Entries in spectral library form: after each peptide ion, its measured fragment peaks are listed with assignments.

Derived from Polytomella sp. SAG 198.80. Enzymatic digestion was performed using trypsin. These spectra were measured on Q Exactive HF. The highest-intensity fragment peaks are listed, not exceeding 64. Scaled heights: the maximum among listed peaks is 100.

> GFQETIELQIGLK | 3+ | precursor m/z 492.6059
mz:101.071 ab:5 immonium Q
mz:102.055 ab:7 immonium E
mz:110.071 ab:5
mz:120.080 ab:45 immonium F
mz:129.102 ab:17 y1-H2O
mz:130.064 ab:3
mz:130.086 ab:6 y1-NH3
mz:136.075 ab:9
mz:141.102 ab:2
mz:143.117 ab:3 internal IG-CO
mz:147.112 ab:17 y1
mz:158.091 ab:3
mz:171.112 ab:4 internal IG
mz:173.128 ab:5
mz:175.119 ab:8
mz:177.101 ab:23 a2
mz:183.148 ab:4
mz:187.108 ab:4
mz:187.143 ab:7 internal TI-CO
mz:195.075 ab:3
mz:197.127 ab:9 internal TI-H2O
mz:199.180 ab:3
mz:201.122 ab:3
mz:204.134 ab:4
mz:205.096 ab:7 b2
mz:207.111 ab:3
mz:211.141 ab:4
mz:213.086 ab:5
mz:215.138 ab:5 internal TI
mz:217.134 ab:5
mz:225.122 ab:7
mz:230.115 ab:5
mz:233.163 ab:4
mz:234.144 ab:4
mz:240.097 ab:3 internal QE-H2O
mz:242.149 ab:9 internal LQ
mz:244.164 ab:5
mz:246.124 ab:4
mz:258.108 ab:12 internal QE
mz:260.196 ab:12 y2
mz:294.182 ab:9
mz:300.152 ab:5
mz:317.217 ab:36 y3
mz:324.118 ab:6
mz:333.154 ab:9 b3
mz:341.142 ab:10 internal QET-H2O
mz:345.156 ab:7
mz:353.179 ab:11 internal ELQ-H2O
mz:359.156 ab:10 internal QET
mz:367.191 ab:7
mz:371.191 ab:11 internal ELQ
mz:419.227 ab:11
mz:430.297 ab:47 y4
mz:459.252 ab:14
mz:541.330 ab:35 y5-NH3
mz:558.355 ab:30 y5
mz:607.766 ab:14
mz:628.219 ab:13
mz:658.311 ab:16 b6-H2O
mz:669.353 ab:39
mz:671.440 ab:100 y6
mz:675.638 ab:17
mz:782.459 ab:55
mz:800.479 ab:78 y7
Conf.: 0.99

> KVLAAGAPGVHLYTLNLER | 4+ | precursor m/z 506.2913
mz:110.071 ab:5 immonium H
mz:120.080 ab:9
mz:127.086 ab:4
mz:129.102 ab:5
mz:136.075 ab:11 immonium Y
mz:159.091 ab:4
mz:175.118 ab:8 y1
mz:199.179 ab:7
mz:272.174 ab:4
mz:363.213 ab:5
mz:391.206 ab:8 internal PGVH
mz:412.291 ab:6 b4
mz:417.246 ab:7 y3
mz:421.197 ab:7
mz:428.248 ab:12
mz:476.294 ab:4
mz:483.327 ab:4 b5
mz:483.741 ab:18
mz:486.228 ab:5
mz:490.235 ab:4
mz:494.725 ab:11
mz:496.246 ab:13
mz:501.295 ab:8 b11(2+)
mz:502.257 ab:17
mz:512.352 ab:4 a6
mz:514.257 ab:5 y4-NH3
mz:521.264 ab:6
mz:531.285 ab:30 y4
mz:540.348 ab:29 b6
mz:551.261 ab:5
mz:563.311 ab:4
mz:568.268 ab:11
mz:576.777 ab:4
mz:579.812 ab:12 y9(2+)
mz:585.303 ab:8
mz:607.307 ab:4
mz:611.382 ab:4 b7
mz:616.284 ab:5
mz:625.302 ab:18
mz:635.293 ab:9
mz:639.318 ab:14
mz:643.325 ab:18
mz:659.369 ab:23
mz:667.342 ab:13
mz:673.816 ab:4
mz:687.803 ab:4
mz:688.307 ab:7
mz:706.388 ab:30 y12(2+)
mz:730.346 ab:93
mz:741.370 ab:7
mz:745.419 ab:27 y6
mz:750.385 ab:5
mz:758.430 ab:9
mz:768.374 ab:7
mz:788.449 ab:15
mz:829.414 ab:81
mz:855.487 ab:7
mz:891.449 ab:6 y7-NH3
mz:908.477 ab:80 y7
mz:966.472 ab:100
mz:988.441 ab:33
mz:1021.565 ab:57 y8
mz:1152.558 ab:14
mz:1158.614 ab:18 y9
Conf.: 0.99

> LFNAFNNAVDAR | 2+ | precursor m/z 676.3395
mz:110.071 ab:4
mz:120.080 ab:7 immonium F
mz:129.102 ab:9
mz:136.075 ab:7
mz:147.112 ab:4
mz:173.128 ab:10
mz:175.118 ab:8 y1
mz:201.122 ab:6
mz:233.164 ab:5 a2
mz:242.148 ab:8
mz:246.155 ab:9 y2
mz:261.157 ab:4 b2
mz:333.163 ab:4
mz:341.217 ab:5
mz:390.210 ab:8
mz:419.242 ab:5
mz:504.290 ab:4
mz:531.281 ab:6 y5
mz:548.283 ab:24
mz:550.285 ab:5
mz:570.770 ab:29
mz:580.316 ab:4
mz:645.322 ab:11 y6
mz:656.310 ab:4
mz:663.305 ab:35
mz:685.394 ab:63
mz:706.887 ab:17
mz:714.389 ab:6
mz:722.426 ab:4
mz:742.333 ab:4 y7-NH3
mz:745.409 ab:8
mz:753.376 ab:7
mz:759.368 ab:32 y7
mz:762.377 ab:40
mz:779.424 ab:10
mz:787.350 ab:10
mz:800.423 ab:18
mz:841.422 ab:11
mz:848.395 ab:9
mz:861.451 ab:13
mz:872.473 ab:7
mz:874.398 ab:10
mz:891.420 ab:68
mz:906.438 ab:53 y8
mz:909.480 ab:33
mz:913.502 ab:23
mz:916.424 ab:7
mz:956.450 ab:7
mz:977.473 ab:22 y9
mz:987.462 ab:13
mz:1003.450 ab:21
mz:1012.570 ab:35
mz:1020.458 ab:63
mz:1022.565 ab:23
mz:1043.472 ab:10
mz:1074.499 ab:9 y10-NH3
mz:1091.519 ab:43 y10
mz:1123.510 ab:31
mz:1132.507 ab:20
mz:1140.533 ab:100
mz:1150.506 ab:41
mz:1159.612 ab:25
mz:1237.538 ab:64
mz:1336.642 ab:27
Conf.: 0.99

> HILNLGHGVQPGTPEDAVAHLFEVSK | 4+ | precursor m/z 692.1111
mz:110.071 ab:10 immonium H
mz:120.080 ab:7 immonium F
mz:129.102 ab:5 y1-H2O
mz:136.075 ab:4
mz:147.112 ab:5 y1
mz:175.118 ab:5
mz:199.179 ab:9 internal IL-CO
mz:223.154 ab:17 a2
mz:227.174 ab:12 internal IL
mz:228.133 ab:4 internal LN
mz:234.144 ab:6 y2
mz:242.148 ab:3 internal AVA
mz:251.148 ab:12 b2
mz:277.117 ab:5 internal FE
mz:328.221 ab:3
mz:340.258 ab:6
mz:342.128 ab:9 internal PED
mz:346.222 ab:3 b3-H2O
mz:379.223 ab:8
mz:393.221 ab:15 b7(2+)
mz:408.204 ab:3
mz:413.165 ab:6 internal PEDA
mz:414.732 ab:6
mz:421.733 ab:45 b8(2+)
mz:424.732 ab:4
mz:430.235 ab:7 y7(2+)
mz:433.256 ab:11
mz:457.270 ab:7
mz:462.217 ab:9
mz:465.756 ab:7 y8(2+)
mz:471.266 ab:19 b9(2+)
mz:509.773 ab:8
mz:521.298 ab:8
mz:527.262 ab:8 internal HLFE
mz:535.296 ab:38 b10(2+)
mz:562.300 ab:19
mz:575.298 ab:10 b11-NH3(2+)
mz:592.321 ab:11
mz:609.323 ab:23 y5
mz:620.845 ab:12
mz:648.381 ab:21 b6
mz:653.849 ab:16 b13-H2O(2+)
mz:662.864 ab:16 b13(2+)
mz:673.329 ab:64
mz:683.339 ab:12
mz:713.384 ab:12
mz:721.369 ab:49 y13(2+)
mz:722.410 ab:21 y6
mz:731.399 ab:23
mz:744.349 ab:37
mz:758.899 ab:39
mz:784.406 ab:18
mz:819.445 ab:33
mz:828.455 ab:100
mz:848.438 ab:32
mz:859.463 ab:41 y7
mz:891.417 ab:33
mz:900.469 ab:28
mz:930.501 ab:88 y8
mz:941.523 ab:32 b9
mz:1018.533 ab:59
mz:1020.454 ab:80
mz:1069.589 ab:58 b10
mz:1114.562 ab:48
Conf.: 0.99